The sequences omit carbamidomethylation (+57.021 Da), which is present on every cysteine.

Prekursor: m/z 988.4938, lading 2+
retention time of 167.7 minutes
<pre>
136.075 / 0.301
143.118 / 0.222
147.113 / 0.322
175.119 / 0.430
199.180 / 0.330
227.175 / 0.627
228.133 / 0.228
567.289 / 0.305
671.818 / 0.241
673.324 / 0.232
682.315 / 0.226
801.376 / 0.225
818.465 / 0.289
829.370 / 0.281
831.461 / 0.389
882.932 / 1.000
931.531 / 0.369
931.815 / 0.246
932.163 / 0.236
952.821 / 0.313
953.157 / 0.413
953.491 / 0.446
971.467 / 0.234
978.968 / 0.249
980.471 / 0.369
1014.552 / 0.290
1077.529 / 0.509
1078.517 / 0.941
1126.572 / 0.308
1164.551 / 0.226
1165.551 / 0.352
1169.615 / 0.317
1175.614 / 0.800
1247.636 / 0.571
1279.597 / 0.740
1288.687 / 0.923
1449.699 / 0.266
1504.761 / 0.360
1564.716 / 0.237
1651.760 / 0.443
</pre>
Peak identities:
mz,ion
147.113,y1
818.465,y7
931.531,y8
1175.614,y10
1288.687,y11
1504.761,y13
801.376,b7
Interpretation: EDVQSELN(deam)EITTLDQLK [60%]
Neutral mass: 1974.973 Da

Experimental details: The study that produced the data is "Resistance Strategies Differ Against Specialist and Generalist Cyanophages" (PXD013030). Sample conditions: organism: Synechococcus; treatment: uninfected. Proteins were cut into peptides with trypsin. Recorded with HCD fragmentation (instrument: Q Exactive).